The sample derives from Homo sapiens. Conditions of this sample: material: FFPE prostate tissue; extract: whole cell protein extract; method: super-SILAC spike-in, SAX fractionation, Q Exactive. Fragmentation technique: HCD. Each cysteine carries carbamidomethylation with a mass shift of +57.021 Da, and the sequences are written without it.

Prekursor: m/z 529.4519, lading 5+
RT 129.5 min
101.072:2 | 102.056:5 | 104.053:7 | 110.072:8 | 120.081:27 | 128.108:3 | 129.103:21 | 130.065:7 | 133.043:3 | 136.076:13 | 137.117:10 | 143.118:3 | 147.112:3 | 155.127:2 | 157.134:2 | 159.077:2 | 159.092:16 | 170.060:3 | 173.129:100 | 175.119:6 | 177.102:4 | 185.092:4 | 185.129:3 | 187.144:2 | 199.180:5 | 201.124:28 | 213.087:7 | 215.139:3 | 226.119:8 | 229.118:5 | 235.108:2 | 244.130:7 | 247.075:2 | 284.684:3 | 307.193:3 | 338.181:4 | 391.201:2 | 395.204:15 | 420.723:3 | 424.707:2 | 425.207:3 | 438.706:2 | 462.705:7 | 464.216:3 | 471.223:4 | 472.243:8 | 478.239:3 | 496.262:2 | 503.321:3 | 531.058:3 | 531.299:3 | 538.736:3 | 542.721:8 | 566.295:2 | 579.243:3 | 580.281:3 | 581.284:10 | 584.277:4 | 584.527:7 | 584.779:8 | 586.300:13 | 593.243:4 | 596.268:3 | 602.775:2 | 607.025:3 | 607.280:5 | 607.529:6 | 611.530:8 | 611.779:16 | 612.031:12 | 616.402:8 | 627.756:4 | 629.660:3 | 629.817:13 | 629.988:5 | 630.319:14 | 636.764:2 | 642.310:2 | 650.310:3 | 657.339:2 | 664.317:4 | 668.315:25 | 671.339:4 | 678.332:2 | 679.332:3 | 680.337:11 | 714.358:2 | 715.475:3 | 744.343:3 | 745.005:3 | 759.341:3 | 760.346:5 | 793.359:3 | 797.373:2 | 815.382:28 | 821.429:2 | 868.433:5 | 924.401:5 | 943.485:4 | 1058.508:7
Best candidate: SLPDHKWEMCTSIDKFSWGYR (0.99)
Modified residues: only the fixed ones; Formula: C119H171N31O34S2; Error: +7.0 ppm; Matched intensity: 60%; Bond coverage: 14 of 20; Source protein: Tissue alpha-L-fucosidase (FUCA1, P04066); Residues the ladder does not order: S1-L2, P3-D4, H5-M9
Interpreted peaks: 173.129: a2, 815.382: y6, 201.124: b2, 120.081: immonium F, 668.315: y5, 159.092: immonium W, 395.204: y3, 630.319: y10^2 iso1, 629.817: y10^2, 136.076: immonium Y, 586.300: y9^2, 680.337: y11^2, 581.284: y4, 472.243: y7^2, 110.072: immonium H, 1058.508: y8, 213.087: internal PD, 244.130: internal DK, 104.053: immonium M, 175.119: y1, 229.118: internal ID, 760.346: y12^2, 102.056: immonium E, 664.317: internal PDHKW, 943.485: y7, 671.339: y11-H2O^2, 338.181: y2, 185.092: internal PD-CO, 744.343: y17^3, 478.239: internal PDHK, 650.310: y5-H2O, 793.359: b13^2, 133.043: immonium C(cam), 391.201: y9^3, 235.108: internal FS, 797.373: y6-H2O